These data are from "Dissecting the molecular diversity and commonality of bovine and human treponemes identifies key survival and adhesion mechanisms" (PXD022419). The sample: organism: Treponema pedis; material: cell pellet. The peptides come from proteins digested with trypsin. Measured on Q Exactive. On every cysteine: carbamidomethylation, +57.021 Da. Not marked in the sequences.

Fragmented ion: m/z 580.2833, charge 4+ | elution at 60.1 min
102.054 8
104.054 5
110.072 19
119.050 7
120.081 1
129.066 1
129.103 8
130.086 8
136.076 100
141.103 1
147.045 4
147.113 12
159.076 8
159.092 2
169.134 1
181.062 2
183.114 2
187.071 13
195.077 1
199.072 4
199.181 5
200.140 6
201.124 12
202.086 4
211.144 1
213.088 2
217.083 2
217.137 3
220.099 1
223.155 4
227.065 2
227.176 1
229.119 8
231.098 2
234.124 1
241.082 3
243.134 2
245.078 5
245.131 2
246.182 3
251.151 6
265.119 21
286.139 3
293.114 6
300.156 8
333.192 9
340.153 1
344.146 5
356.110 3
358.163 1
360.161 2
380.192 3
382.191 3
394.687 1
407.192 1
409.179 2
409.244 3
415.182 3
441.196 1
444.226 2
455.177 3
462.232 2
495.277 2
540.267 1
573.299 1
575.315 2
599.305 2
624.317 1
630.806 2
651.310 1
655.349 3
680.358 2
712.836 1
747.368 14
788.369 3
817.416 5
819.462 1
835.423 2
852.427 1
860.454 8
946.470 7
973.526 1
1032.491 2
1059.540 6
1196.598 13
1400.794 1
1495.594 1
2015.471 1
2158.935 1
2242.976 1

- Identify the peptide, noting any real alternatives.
  YEEDLDIMLHLEHVGDYVK 99%

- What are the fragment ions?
  102.054 -> immonium E, 104.054 -> immonium M, 110.072 -> immonium H, 129.103 -> y1-H2O, 130.086 -> y1-NH3, 136.076 -> immonium Y, 147.113 -> y1, 201.124 -> int. DL-CO, 217.083 -> int. ED-CO, 217.137 -> int. IM-CO, 223.155 -> int. LH-CO, 227.065 -> int. ED-H2O, 229.119 -> int. DL, 243.134 -> int. LE, 245.078 -> int. ED, 245.131 -> int. IM, 246.182 -> y2, 251.151 -> int. LH, 265.119 -> a2, 293.114 -> b2, 340.153 -> int. EDL-H2O, 344.146 -> int. DLD, 358.163 -> int. EDL, 360.161 -> int. DIM, 380.192 -> int. HLE, 382.191 -> int. MLH, 409.179 -> int. HVGD, 409.244 -> y3, 495.277 -> int. IMLH, 655.349 -> y11^2, 680.358 -> y6, 817.416 -> y7, 946.470 -> y8, 1059.540 -> y9, 1196.598 -> y10
Apparently also in the isolation window: DALLGDIEWK/2 at m/z 580.31, with 187.071 -> b2, 300.156 -> b3, 333.192 -> y2, 462.232 -> y3, 575.315 -> y4, 747.368 -> y6, 860.454 -> y7